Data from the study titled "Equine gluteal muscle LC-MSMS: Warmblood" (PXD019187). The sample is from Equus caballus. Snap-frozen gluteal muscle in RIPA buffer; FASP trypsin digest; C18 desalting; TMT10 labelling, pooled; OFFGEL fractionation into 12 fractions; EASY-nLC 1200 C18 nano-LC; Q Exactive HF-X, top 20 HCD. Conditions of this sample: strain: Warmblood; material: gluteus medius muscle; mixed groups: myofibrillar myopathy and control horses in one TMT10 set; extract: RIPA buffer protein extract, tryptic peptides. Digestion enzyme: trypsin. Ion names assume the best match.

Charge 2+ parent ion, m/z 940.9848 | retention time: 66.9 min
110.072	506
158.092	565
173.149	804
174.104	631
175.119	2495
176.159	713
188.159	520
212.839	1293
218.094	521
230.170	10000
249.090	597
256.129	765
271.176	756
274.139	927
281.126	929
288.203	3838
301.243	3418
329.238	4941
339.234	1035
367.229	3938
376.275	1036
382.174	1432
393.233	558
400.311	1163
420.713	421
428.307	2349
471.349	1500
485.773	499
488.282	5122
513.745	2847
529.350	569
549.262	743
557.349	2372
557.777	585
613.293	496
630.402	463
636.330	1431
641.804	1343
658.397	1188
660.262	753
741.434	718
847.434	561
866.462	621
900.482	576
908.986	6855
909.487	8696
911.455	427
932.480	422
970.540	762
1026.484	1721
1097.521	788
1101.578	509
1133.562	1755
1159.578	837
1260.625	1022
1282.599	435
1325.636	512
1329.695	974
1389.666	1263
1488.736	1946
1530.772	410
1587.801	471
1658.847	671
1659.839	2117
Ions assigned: 175.119 = y1 +R, 288.203 = y2 +I, 488.282 = y4 +AE, 847.434 = y7 +MLD, 329.238 = b1 +[TMT6plex]-V, 428.307 = b2 +V, 557.349 = b3 +E, 658.397 = b4 +T, 158.092 = y1-NH3, 271.176 = y2-NH3, 1159.578 = y10-CH4SO, 1260.625 = y11-CH4SO, 1389.666 = y12-CH4SO, 1488.736 = y13-CH4SO, 741.434 = b5-CH4SO, 970.540 = b7-CH4SO, 1101.578 = b8-CH4SO, 1329.695 = b10-CH4SO, 301.243 = a1, 400.311 = a2, 529.350 = a3, 630.402 = a4, 908.986 = parent-CH4SO²⁺, 932.480 = parent-NH3²⁺, 230.170 = whole tag, 909.487 = parent-CH4SO²⁺+i
Peptide: [TMT6plex]-VVETM[Oxidation]QTMLDAEIR, near certain, 98%
Molecular formula: C76[13C]4H138N19[15N]O27S2; Calculated mass: 1879.9586 Da; Matched intensity: 63%; Cleavages seen: 8 of 13; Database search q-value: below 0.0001; Observed mass: 1879.955 Da